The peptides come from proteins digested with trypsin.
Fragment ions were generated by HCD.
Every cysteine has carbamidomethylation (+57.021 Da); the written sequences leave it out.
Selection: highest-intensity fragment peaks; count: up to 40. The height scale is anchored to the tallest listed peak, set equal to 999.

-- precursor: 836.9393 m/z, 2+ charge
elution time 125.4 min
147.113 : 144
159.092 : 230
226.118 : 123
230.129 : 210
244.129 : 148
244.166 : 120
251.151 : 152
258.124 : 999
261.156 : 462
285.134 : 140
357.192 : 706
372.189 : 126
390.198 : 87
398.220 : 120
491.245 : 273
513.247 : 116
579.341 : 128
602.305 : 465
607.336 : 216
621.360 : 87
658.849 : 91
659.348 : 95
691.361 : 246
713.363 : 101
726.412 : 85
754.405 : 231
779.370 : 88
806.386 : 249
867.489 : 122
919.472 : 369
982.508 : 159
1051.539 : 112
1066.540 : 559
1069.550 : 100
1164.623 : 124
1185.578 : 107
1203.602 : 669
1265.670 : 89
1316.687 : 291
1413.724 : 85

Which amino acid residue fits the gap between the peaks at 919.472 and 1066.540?
The difference is 147.068, which corresponds to phenylalanine (F), residue mass 147.068.

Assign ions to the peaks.
* 147.113 = y_1
* 159.092 = W immonium
* 230.129 = a_2
* 244.129 = y_2-NH3
* 251.151 = int(IH)
* 258.124 = b_2
* 261.156 = y_2
* 285.134 = int(HF)
* 357.192 = b_3
* 372.189 = y_3-H2O
* 390.198 = y_3
* 398.220 = int(IHF)
* 491.245 = y_4
* 513.247 = int(HFID)
* 579.341 = a_5
* 602.305 = y_10++
* 607.336 = b_5
* 658.849 = y_11++
* 659.348 = y_11++ 13C
* 691.361 = y_6
* 726.412 = a_6
* 754.405 = b_6
* 806.386 = y_7
* 867.489 = b_7
* 919.472 = y_8
* 982.508 = b_8
* 1051.539 = b_9-H2O
* 1066.540 = y_9
* 1069.550 = b_9
* 1164.623 = b_10-H2O
* 1185.578 = y_10-H2O
* 1203.602 = y_10
* 1265.670 = b_11-H2O
* 1316.687 = y_11

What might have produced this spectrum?
1. WAVIHFIDSITENK (confident, 99%)

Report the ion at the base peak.
m/z 258.124: b_2, the first 2 residues (WA), charge 1+.

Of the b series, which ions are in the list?
b2, b3, b5, b6, b7, b8 and b9.

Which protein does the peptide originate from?
Cytochrome c domain-containing protein (B9G79_16900, A0A1Z3NCF9, Bdellovibrio bacteriovorus), residues 149 to 162.